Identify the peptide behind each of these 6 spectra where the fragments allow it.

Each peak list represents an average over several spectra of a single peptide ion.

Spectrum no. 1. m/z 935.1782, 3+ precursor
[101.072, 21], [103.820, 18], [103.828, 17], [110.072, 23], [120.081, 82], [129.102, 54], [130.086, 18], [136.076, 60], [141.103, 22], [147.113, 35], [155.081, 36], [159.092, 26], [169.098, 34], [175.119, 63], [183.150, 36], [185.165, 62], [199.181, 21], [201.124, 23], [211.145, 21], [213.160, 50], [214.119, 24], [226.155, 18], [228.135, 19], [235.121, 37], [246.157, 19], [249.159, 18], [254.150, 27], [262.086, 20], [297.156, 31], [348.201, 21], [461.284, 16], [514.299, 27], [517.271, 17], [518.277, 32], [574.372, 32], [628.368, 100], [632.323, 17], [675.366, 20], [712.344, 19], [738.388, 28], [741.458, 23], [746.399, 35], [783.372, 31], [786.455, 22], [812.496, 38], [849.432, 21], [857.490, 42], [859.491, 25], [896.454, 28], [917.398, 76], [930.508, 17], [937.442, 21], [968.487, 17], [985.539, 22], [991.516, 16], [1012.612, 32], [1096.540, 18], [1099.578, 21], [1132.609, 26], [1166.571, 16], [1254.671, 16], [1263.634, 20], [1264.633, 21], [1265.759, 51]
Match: VLNN[+0.9840]GDLGENKGVNLPGVSIALPALAEK
Assignment confidence: weak, 60%
Runners-up: VLNNGDLGENKGVN[+0.9840]LPGVSIALPALAEK [very weak, 10%]; VLN[+0.9840]NGDLGENKGVNLPGVSIALPALAEK [very weak, 10%]; VLNNGDLGEN[+0.9840]KGVNLPGVSIALPALAEK [very weak, 10%]
The doubt is over which residue is modified.
From protein: Pyruvate kinase I (pykF, P0AD61)
Taxon: Escherichia coli
Fragment matches (best match):
- y6, 628.368
- a2, 185.165
- y1-H2O, 129.102
- y13, 1265.759
- b2, 213.160
- y8, 812.496
- y1, 147.113
- y10, 1012.612
- b18(2+), 896.454
- y5-NH3, 514.299
- int PGV, 254.150
- y7, 741.458
- y1-NH3, 130.086

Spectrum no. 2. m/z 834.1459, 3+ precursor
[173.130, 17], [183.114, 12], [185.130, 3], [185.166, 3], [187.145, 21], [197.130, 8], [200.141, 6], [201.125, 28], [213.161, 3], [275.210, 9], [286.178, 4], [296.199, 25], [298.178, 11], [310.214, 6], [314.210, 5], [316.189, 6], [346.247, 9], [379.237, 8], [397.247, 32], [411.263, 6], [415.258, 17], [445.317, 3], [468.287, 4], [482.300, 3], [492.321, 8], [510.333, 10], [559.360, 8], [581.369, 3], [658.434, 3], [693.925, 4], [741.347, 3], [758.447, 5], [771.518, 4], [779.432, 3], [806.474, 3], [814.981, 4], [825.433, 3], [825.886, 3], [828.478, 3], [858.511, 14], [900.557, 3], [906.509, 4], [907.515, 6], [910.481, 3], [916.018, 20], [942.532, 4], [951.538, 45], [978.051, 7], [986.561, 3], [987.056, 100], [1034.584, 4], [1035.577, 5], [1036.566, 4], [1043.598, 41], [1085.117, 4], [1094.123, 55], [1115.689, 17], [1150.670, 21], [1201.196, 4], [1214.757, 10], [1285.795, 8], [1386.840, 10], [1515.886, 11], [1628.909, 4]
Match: VTITIAADSIETAVKSELVNVAKK
Assignment confidence: very strong, 99%
Matched intensity: 86%
Backbone bonds with an ion: 21 of 23
From protein: Trigger factor (tig, P0A850)
Taxon: Escherichia coli
Order not shown by the fragments: K15-S16
Fragment matches:
- y19(2+), 987.056
- y21(2+), 1094.123
- y18(2+), 951.538
- y20(2+), 1043.598
- b4-H2O, 397.247
- b2, 201.125
- b3-H2O, 296.199
- y22(2+), 1150.670
- y17(2+), 916.018
- a2, 173.130
- b4, 415.258
- y10, 1115.689
- y16(2+), 858.511
- b2-H2O, 183.114
- int TIT-H2O, 298.178
- y14, 1515.886
- y11, 1214.757
- y13, 1386.840
- b5-H2O, 510.333
- y3, 346.247
- y2, 275.210
- y12, 1285.795
- y5, 559.360
- y19-H2O(2+), 978.051
- int TIT, 316.189
- int AK, 200.141
- y14(2+), 758.447
- b3, 314.210
- int TIA, 286.178
- y21-H2O(2+), 1085.117
- y18-H2O(2+), 942.532
- y13(2+), 693.925
- y23(2+), 1201.196
- y15(2+), 814.981
- y7, 771.518
- y20-H2O(2+), 1034.584
- int LV-CO, 185.166
- y8, 900.557
- y6, 658.434
- p-NH3(3+), 828.478
- y15-NH3(2+), 806.474
- b6-H2O, 581.369
- int LV, 213.161
- y4, 445.317
- int IA, 185.130

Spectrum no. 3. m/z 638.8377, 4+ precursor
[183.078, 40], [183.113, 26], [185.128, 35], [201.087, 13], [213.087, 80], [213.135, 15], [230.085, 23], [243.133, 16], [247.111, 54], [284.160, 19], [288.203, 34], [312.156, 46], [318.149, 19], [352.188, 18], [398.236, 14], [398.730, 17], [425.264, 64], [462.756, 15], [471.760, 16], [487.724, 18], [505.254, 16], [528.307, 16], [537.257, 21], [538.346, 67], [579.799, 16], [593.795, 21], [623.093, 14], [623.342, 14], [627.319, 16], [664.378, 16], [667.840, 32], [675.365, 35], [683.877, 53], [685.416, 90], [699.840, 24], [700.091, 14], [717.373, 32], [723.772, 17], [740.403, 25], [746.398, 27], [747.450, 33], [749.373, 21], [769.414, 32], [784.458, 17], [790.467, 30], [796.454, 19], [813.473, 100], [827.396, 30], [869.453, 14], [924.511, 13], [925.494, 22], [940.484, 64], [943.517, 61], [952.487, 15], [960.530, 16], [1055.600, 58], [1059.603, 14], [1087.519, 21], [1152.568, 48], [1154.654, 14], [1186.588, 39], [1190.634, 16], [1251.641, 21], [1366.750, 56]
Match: VM[+15.9949]AEN[+0.9840]GRLNALPDVLEQFIHLR
Assignment confidence: strong, 85%
Runners-up: VM[+15.9949]AENGRLN[+0.9840]ALPDVLEQFIHLR [very weak, 15%]
The doubt is over which residue is modified.
Matched intensity: 62%
Backbone bonds with an ion: 13 of 21
From protein: ATP synthase subunit delta (atpH, P0ABA4)
Taxon: Escherichia coli
Order not shown by the fragments: V1-M2, E4-N5, G6-A10, P12-D13, L21-R22
Fragment matches (best match):
- y6, 813.473
- y5, 685.416
- int PD, 213.087
- y4, 538.346
- y3, 425.264
- y8, 1055.600
- y11, 1366.750
- b2, 247.111
- y11(2+), 683.877
- int PDV, 312.156
- int AE-H2O, 183.078
- b11, 1186.588
- int AL, 185.128
- y11-NH3(2+), 675.365
- y2, 288.203
- y20(3+), 769.414
- b2-CH4SO, 183.113
- b13(2+), 699.840
- y7-NH3, 925.494
- b10(2+), 537.257
- b11(2+), 593.795
- b14(2+), 749.373
- y6-NH3, 796.454
- b3, 318.149
- y6-NH3(2+), 398.730
- y8(2+), 528.307
- y17(3+), 664.378
- int LE, 243.133
- y7(2+), 471.760
- y3(2+), 213.135
- y7-H2O(2+), 462.756
- y7-H2O, 924.511
- int AE, 201.087

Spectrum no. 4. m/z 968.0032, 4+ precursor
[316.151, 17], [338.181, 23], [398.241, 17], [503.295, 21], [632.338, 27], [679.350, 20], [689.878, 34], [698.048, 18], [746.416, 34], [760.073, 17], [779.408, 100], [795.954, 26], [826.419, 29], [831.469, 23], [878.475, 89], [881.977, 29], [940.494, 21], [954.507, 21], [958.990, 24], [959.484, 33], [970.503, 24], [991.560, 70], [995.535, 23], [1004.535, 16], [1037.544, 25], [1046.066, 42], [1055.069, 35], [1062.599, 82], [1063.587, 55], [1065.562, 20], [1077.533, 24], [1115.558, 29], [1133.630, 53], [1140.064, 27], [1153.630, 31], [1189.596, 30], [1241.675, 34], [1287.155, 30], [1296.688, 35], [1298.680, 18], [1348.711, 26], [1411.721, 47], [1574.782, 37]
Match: VALNKPDVAGLYHLVASGTTTWYDYAALVFEEARK
Assignment confidence: very strong, 99%
Matched intensity: 69%
Backbone bonds with an ion: 18 of 34
From protein: dTDP-4-dehydrorhamnose reductase (rfbD, P37760)
Taxon: Escherichia coli
Order not shown by the fragments: V1-N4, K5-Y12, S17-T20, E32-K35
Fragment matches:
- y6, 779.408
- y7, 878.475
- y9, 1062.599
- y8, 991.560
- y9 M+1, 1063.587
- y10, 1133.630
- y12, 1411.721
- b21-H2O(2+), 1046.066
- y13, 1574.782
- y11, 1296.688
- b21(2+), 1055.069
- b13(2+), 689.878
- b14(2+), 746.416
- b12, 1241.675
- y21(2+), 1189.596
- b24(2+), 1287.155
- y5, 632.338
- y20(2+), 1140.064
- b15(2+), 795.954
- b16(2+), 831.469
- b20-H2O(2+), 995.535
- y4, 503.295
- b4, 398.241
- b20(2+), 1004.535

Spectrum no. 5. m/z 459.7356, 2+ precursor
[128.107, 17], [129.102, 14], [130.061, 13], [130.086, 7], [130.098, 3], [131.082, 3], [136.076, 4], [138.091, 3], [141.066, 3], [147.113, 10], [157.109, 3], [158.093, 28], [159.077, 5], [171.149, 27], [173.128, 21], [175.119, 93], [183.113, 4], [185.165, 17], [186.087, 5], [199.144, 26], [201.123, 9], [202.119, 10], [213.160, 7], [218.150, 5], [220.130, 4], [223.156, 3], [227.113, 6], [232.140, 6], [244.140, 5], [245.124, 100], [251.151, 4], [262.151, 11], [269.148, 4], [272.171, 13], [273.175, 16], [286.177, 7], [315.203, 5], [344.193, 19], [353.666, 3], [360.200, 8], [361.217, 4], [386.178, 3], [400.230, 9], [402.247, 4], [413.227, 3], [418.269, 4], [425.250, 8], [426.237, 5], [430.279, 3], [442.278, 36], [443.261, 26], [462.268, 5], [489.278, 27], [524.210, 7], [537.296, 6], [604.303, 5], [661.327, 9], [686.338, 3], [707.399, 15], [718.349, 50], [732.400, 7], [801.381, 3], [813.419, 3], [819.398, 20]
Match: VTGGDSGIGR
Assignment confidence: very strong, 99%
Matched intensity: 34%
Backbone bonds with an ion: 8 of 9
From protein: Uncharacterized oxidoreductase YghA (yghA, P0AG84)
Taxon: Escherichia coli
Order not shown by the fragments: G7-I8
Fragment matches:
- y1, 175.119
- y8, 718.349
- y1-NH3, 158.093
- y5, 489.278
- a2, 173.128
- y9, 819.398
- y7, 661.327
- b2, 201.123
- y2, 232.140
- y6, 604.303
- y4, 402.247
- b2-H2O, 183.113
- y9-H2O, 801.381
- y1-H2O, 157.109

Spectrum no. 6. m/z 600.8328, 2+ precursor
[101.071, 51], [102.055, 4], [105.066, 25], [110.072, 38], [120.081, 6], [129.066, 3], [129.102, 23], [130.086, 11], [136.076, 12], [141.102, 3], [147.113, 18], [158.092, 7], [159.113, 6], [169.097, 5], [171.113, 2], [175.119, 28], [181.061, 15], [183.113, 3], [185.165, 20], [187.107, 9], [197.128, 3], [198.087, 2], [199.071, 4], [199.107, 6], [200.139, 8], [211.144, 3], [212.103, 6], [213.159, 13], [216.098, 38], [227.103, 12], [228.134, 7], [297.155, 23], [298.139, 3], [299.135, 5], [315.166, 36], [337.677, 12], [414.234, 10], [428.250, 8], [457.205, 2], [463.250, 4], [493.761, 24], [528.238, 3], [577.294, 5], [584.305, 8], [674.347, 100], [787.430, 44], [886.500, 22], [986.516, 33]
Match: VSQVLPNSSAAK
Assignment confidence: very strong, 99%
Matched intensity: 68%
Backbone bonds with an ion: 7 of 11
From protein: Periplasmic serine endoprotease DegP (degP, P0C0V0)
Taxon: Escherichia coli
Order not shown by the fragments: V1-S2, S8-A11
Fragment matches:
- y7, 674.347
- imm Q, 101.071
- y8, 787.430
- int SQ, 216.098
- b3, 315.166
- b3-H2O, 297.155
- y1-H2O, 129.102
- y9, 886.500
- int VL-CO, 185.165
- y1, 147.113
- int VL, 213.159
- y7(2+), 337.677
- y1-NH3, 130.086
- b4, 414.234
- b2, 187.107
- y2-H2O, 200.139
- int SQVL, 428.250
- int QV, 228.134
- int PN, 212.103
- a2, 159.113
- b2-H2O, 169.097
- y6, 577.294
- int PNS, 299.135
- y5, 463.250
- b3-NH3, 298.139
- int PNSSAA, 528.238
- int LP, 211.144
- int PNSSA, 457.205
- int SQ-H2O, 198.087

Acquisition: The origin of the sample is Escherichia coli. For these spectra the fragmentation method was HCD.